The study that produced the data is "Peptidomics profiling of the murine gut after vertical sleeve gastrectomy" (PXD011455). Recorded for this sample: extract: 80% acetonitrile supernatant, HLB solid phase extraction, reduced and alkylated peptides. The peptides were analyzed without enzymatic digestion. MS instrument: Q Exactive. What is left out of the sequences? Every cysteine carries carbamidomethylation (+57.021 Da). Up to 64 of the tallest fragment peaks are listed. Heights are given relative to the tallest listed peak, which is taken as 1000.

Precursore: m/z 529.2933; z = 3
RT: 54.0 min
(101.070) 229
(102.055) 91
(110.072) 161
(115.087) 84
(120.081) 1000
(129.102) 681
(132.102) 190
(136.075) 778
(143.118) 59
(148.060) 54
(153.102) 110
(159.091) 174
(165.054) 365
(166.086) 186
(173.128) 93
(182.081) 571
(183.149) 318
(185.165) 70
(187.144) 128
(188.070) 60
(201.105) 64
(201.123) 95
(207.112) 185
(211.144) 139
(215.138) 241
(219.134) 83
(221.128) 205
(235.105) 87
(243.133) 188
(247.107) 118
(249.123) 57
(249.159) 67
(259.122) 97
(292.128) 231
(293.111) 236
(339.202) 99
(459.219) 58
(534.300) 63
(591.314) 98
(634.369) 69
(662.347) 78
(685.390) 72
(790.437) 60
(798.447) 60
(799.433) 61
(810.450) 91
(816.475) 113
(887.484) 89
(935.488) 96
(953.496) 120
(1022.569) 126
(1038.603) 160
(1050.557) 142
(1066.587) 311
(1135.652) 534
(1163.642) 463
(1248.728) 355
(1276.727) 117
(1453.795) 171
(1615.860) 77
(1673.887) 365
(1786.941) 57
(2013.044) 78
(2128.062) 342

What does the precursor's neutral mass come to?
Applying (m/z − 1.00728) × 3 yields 1584.858 Da.

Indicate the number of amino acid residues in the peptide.
It has 13 residues.

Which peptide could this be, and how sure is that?
- FSDKIAKYIPIQY (secure, 99%)

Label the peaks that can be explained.
101.070: Imm-Q, 120.081: Imm-F, 136.075: Imm-Y, 182.081: y1, 207.112: a2, 235.105: b2, 292.128: y2-H2O, 293.111: y2-NH3, 339.202: int. PIQ, 591.314: b5, 662.347: b6, 790.437: b7, 935.488: b8-H2O, 953.496: b8, 1066.587: b9, 1135.652: a10, 1163.642: b10, 1248.728: a11, 1276.727: b11

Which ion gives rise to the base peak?
m/z 120.081 is labelled Imm-F, which refers to the immonium ion of phenylalanine.

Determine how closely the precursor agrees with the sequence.
Calculation gives m/z 529.2923, hence an error of +1.8 ppm.

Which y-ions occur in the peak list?
y1.

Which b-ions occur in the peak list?
b2, b5, b6, b7, b8, b9, b10 and b11.